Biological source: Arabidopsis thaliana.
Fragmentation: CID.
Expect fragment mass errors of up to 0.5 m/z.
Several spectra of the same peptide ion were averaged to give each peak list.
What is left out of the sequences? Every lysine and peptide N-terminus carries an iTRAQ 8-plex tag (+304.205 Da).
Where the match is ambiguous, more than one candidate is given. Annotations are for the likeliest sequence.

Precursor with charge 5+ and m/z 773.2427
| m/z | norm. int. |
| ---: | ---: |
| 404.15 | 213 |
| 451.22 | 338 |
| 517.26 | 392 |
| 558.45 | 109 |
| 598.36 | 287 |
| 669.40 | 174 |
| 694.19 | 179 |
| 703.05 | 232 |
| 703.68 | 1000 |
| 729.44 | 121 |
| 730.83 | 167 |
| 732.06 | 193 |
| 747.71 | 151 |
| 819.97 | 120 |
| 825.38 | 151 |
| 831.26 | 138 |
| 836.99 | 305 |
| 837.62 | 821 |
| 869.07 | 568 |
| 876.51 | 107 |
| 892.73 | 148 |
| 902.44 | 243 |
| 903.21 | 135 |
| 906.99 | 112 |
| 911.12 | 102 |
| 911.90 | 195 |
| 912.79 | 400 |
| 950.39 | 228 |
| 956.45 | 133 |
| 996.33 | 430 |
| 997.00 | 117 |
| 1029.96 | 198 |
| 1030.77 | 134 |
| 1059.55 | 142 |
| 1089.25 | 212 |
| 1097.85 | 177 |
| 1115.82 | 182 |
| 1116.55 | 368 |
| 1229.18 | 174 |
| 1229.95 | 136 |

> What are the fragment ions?
451.22 = y1 +K | 598.36 = y2 +F | 669.40 = y3 +A | 892.73 = y13++ | 956.45 = y14++ +Q | 1029.96 = y15++ +F | 1229.18 = y19++ | 996.33 = y21+++ +PK | 404.15 = b1 +V | 517.26 = b2 +I | 729.44 = b4 +PD | 876.51 = b5 +F | 703.68 = b7++ +PK | 836.99 = b10++ +PGI | 902.44 = b11++ +M | 1097.85 = b14++ +FQD

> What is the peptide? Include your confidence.
VIPDFPKPGIMFQDITTLLLDTEAFK (99%)

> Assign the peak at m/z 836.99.
The ion observed at m/z 836.99 is b10++. It represents the first 10 residues (VIPDFPKPGI), charge 2+.